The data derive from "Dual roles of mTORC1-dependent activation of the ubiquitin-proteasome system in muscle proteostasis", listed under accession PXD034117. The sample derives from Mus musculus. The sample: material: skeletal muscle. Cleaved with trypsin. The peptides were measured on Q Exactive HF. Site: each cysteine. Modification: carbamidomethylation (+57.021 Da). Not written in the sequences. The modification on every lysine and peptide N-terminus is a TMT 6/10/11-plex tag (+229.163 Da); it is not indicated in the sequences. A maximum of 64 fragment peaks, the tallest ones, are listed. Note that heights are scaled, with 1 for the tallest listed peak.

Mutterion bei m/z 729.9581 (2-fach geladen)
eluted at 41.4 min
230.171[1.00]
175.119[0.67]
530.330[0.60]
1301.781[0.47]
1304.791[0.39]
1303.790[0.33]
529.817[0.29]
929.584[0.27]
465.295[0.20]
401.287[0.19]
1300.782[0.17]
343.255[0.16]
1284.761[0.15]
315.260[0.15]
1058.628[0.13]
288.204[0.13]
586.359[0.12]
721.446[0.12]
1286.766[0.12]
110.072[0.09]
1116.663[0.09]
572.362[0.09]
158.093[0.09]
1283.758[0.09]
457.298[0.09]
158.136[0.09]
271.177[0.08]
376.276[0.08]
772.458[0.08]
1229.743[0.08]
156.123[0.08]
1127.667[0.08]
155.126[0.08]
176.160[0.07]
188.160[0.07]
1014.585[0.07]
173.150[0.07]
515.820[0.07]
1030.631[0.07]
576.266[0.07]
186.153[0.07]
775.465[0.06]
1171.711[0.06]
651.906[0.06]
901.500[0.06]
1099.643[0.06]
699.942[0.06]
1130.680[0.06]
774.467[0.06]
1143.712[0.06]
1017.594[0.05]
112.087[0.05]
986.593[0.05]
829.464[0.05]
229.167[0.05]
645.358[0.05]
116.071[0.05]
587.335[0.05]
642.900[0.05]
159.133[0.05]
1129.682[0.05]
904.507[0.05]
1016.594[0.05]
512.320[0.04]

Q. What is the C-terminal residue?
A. Arginine (R).

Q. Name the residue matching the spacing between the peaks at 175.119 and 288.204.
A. The match is leucine or isoleucine (L/I): gap 113.085, residue mass 113.084.

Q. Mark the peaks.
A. 175.119: y1 +R | 288.204: y2 +I | 401.287: y3 +L | 530.330: y4 +E | 645.358: y5 +D | 1116.663: y7 +NK | 343.255: b1 +I | 457.298: b2 +N | 929.584: b4 +KD | 465.295: b4++ | 1058.628: b5 +E | 529.817: b5++ | 1171.711: b6 +L | 586.359: b6++ | 642.900: b7++ +I | 158.093: y1-NH3 | 271.177: y2-NH3 | 512.320: y4-H2O | 1099.643: y7-NH3 | 315.260: a1 | 1030.631: a5 | 1143.712: a6 | 721.446: p-NH3++ | 587.335: internal NKD | 112.087: R-NH3 immonium | 230.171: tag ion

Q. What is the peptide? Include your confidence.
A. INKDELIR
Estimated probability: 99%